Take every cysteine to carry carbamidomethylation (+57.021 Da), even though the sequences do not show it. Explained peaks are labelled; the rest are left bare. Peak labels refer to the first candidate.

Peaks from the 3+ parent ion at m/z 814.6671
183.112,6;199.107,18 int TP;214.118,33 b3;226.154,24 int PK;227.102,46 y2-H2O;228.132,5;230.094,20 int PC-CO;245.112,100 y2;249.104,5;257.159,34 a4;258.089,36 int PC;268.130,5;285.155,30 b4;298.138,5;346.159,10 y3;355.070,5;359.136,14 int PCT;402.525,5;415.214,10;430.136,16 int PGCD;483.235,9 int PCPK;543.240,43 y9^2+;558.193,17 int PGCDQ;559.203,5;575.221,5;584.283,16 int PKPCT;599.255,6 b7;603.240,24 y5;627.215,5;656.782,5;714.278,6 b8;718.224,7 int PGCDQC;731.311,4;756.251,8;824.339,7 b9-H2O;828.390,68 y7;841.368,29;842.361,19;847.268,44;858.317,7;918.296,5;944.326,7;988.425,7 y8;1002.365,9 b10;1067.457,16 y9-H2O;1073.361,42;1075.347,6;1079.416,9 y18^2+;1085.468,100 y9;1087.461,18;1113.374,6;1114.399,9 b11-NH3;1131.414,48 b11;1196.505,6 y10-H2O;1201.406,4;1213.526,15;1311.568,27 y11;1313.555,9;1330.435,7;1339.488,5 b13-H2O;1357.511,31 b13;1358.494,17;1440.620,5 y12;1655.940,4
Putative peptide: VGGAPGCDQCEPEPCPKPCTPE
Probability correct: 0.99
Lower-ranked matches: none close
Modifications: only the fixed ones; Molecular formula: C98H152N28O37S4; Monoisotopic mass: 2440.9756 Da; Error: +1.6 ppm; Matched intensity: 73%; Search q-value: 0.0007; Source protein: Mucin-2 (Fcgbp, E9Q9C6); Neutral mass: 2440.979 Da

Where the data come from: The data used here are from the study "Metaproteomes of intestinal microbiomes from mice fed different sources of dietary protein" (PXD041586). Recorded for this sample: strain: C57BL/6J; material: feces; treatment: 20% casein protein diet. Proteins were cut into peptides with trypsin. MS2 spectra: HCD, acquired on Q Exactive HF.